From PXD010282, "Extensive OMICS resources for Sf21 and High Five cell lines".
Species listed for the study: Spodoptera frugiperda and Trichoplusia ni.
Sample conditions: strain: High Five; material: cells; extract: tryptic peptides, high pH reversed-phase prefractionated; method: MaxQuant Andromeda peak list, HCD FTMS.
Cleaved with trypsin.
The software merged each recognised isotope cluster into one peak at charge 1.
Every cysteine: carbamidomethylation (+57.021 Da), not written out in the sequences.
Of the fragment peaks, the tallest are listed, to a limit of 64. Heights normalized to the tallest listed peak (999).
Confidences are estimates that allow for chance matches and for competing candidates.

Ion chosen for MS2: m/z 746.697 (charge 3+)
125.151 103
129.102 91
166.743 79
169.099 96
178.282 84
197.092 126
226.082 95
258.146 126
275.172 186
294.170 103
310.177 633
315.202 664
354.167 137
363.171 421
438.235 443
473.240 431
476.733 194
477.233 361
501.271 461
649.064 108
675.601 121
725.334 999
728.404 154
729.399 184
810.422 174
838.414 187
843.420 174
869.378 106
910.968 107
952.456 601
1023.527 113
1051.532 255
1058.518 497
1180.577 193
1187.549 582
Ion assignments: y3 (315.202) | y5 (501.271) | y8 (843.420) | y10 (1058.518) | y11 (1187.549) | b2 (294.170) | b6 (725.334) | b6^2 (363.171) | b7 (838.414) | b8 (952.456) | b8^2 (476.733) | b9 (1051.532) | b10 (1180.577) | y1-18 (129.102) | b6-18^2 (354.167) | a7 (810.422) | int. PA (169.099)
Match: RHSETNLNVENTENVGEPAK
Probability correct: 0.90
Mods: none; Elemental formula: C91H148N30O36; Explained intensity: 62%; Species: Trichoplusia ni